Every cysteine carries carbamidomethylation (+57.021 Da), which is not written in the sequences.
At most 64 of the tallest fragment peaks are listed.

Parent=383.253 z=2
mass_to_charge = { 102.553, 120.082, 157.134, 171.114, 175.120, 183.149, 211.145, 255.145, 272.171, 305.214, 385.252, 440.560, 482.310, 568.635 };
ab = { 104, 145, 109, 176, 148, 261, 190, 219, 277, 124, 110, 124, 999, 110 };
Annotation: 171.114 -> b_2, 175.120 -> y_1, 183.149 -> internal LP-28, 211.145 -> internal LP, 255.145 -> y_2-17, 272.171 -> y_2, 385.252 -> y_3, 482.310 -> y_4
Matches:
* LGLPLPR - 0.50
* IGLPLPR - 0.50
These differ only by I and L, which have the same mass.

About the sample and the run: Taxon: Cupriavidus necator H16. Recorded for this sample: strain: Re2058/pCB113 (derived from H16); material: promoter pull-down eluate from crude protein extract; medium: mineral salts medium with canola oil and urea; treatment: promoter DNA pull-down. Protease: trypsin. The instrument in this experiment was Q Exactive HF. Processing: isotope clusters collapsed and converted to charge 1; other peaks left as measured.